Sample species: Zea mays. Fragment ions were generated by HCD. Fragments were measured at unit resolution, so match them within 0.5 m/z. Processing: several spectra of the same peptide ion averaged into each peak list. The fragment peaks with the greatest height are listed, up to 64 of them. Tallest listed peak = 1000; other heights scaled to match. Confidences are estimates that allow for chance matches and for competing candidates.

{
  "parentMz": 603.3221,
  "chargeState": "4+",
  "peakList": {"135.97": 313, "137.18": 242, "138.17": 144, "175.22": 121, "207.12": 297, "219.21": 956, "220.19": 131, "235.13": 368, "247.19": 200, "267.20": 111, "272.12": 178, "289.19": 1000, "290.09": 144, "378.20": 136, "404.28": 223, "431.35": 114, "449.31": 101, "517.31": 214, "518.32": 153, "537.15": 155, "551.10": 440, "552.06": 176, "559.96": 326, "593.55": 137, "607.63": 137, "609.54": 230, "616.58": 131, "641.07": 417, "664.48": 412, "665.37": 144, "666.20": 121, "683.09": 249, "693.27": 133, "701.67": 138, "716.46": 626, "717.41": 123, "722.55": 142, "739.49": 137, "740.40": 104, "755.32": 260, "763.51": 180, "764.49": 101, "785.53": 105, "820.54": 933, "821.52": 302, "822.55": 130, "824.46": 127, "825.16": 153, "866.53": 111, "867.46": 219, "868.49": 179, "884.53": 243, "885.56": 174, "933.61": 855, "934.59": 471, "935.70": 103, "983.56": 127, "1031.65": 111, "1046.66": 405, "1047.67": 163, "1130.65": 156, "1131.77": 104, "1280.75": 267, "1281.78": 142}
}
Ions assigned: 135.97 (immonium Y); 175.22 (y1); 219.21 (a2); 247.19 (b2); 289.19 (y2); 404.28 (y3); 517.31 (y4); 641.07 (y11++); 664.48 (y5); 665.37 (y5 iso1); 683.09 (b11++); 739.49 (b12++); 755.32 (y19+++); 763.51 (y6); 764.49 (y6 iso1); 820.54 (y7); 821.52 (y7 iso1); 824.46 (b14++); 933.61 (y8); 934.59 (y8 iso1); 1031.65 (b8); 1046.66 (y9); 1047.67 (y9 iso1); 1130.65 (b9); 1131.77 (b9 iso1); 1280.75 (y11); 1281.78 (y11 iso1)
First choice: FVQEHVQYVPHLLGVFLDNR, probability 99%
Elemental formula: C113H168N30O29 | Theoretical neutral mass: 2409.2593 Da | Residues whose order the peaks leave open: Q3-Y8, P10-H11